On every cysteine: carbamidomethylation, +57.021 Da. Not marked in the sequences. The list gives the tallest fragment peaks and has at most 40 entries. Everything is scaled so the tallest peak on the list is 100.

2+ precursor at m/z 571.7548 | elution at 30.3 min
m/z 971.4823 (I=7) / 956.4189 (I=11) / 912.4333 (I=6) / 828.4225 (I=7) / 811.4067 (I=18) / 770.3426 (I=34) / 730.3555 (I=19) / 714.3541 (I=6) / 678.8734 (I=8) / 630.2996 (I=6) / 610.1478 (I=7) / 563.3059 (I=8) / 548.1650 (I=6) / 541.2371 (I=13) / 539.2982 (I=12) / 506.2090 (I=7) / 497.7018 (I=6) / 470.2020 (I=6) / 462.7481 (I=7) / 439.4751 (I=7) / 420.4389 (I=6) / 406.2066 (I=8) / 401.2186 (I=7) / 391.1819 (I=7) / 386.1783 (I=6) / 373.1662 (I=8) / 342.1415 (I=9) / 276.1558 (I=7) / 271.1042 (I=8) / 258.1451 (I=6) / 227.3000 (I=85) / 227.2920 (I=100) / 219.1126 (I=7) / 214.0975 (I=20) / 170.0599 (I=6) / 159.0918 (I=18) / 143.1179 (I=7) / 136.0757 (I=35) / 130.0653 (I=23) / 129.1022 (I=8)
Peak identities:
271.1042 → y2 +HD
342.1415 → y3 +A
470.2020 → y4 +Q
541.2371 → y5 +A
770.3426 → y7 +TQ
956.4189 → y8 +W
373.1662 → b2 +WW
159.0918 → imm. W
Interpretation: WWTQAQAHD, high
Chemical formula: C52H67N15O15; Intensity explained: 18%; Backbone bonds with an ion: 6 of 8; From protein: Apolipoprotein L1 (APOL1, O14791); Location: 234-242; Observed mass: 1141.495 Da; Specificity: one end was not made by the enzyme; Order taken from the database: T3-Q4, H8-D9

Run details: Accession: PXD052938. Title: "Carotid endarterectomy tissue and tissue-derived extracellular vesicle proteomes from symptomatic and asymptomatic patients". Sampled organism(s): Homo sapiens. Tissue was pulverised and extracted in RIPA buffer. EVs were isolated by collagenase digestion, size exclusion chromatography and density gradient ultracentrifugation. Digestion used the PreOmics iST kit (Lys-C/trypsin). Label-free LC-MS/MS was run on an Orbitrap Exploris 480. Protease used: trypsin. The mass spectrometer used was Orbitrap Exploris 480, with HCD as the fragmentation method.